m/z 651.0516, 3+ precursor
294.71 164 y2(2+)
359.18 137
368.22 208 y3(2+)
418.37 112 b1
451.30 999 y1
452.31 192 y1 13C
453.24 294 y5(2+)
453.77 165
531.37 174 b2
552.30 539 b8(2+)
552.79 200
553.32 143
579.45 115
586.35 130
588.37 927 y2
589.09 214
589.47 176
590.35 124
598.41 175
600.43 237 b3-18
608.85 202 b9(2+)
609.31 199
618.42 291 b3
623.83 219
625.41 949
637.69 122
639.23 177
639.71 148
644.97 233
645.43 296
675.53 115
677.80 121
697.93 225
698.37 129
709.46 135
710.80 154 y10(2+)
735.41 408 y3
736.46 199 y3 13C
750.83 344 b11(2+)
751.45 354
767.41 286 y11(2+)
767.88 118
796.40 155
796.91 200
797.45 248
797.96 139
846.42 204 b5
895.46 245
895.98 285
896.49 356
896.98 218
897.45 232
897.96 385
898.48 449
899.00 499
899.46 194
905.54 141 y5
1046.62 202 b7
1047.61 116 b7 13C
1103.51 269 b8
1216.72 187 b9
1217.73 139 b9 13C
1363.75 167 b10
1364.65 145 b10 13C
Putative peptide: (+304.21)-ILSPMAEGLFHK(+304.21) - secure, 99%
PTMs: a TMTpro tag on the N-terminus and a TMTpro tag on K12
Molecular formula: C78[13C]14H149N17[15N]4O22S
Calculated monoisotopic mass: 1950.1258 Da
Matched intensity: 46%
Bonds covered: 9 of 11
Neutral mass: 1950.133 Da
Specificity: one end was not made by the enzyme

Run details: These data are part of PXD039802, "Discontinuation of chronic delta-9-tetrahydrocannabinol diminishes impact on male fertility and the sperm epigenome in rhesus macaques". Taxon: Macaca mulatta. Sample conditions: run type: fraction series; material: seminal fluid; mixed conditions: pre-THC, moderate THC, heavy THC and post-discontinuation samples plus pooled reference. Proteins were digested with trypsin. Run on Orbitrap Fusion. Expect fragment mass errors of up to 0.5 m/z.